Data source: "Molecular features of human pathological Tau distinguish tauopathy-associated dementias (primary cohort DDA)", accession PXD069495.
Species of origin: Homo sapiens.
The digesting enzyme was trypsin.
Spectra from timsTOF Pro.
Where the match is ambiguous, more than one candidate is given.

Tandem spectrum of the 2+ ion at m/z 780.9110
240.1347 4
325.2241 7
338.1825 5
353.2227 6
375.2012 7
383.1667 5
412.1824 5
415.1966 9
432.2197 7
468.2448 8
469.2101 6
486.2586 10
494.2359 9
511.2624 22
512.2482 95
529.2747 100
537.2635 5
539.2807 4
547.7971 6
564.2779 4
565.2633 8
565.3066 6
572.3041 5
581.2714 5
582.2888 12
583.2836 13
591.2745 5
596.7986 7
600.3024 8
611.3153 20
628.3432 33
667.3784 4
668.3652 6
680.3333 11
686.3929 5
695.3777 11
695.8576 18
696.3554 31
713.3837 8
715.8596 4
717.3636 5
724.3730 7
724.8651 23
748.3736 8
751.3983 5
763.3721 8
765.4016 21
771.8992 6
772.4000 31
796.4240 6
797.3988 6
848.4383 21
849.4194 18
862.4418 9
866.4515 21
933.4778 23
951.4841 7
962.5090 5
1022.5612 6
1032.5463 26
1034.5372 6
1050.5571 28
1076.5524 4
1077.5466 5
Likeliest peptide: none found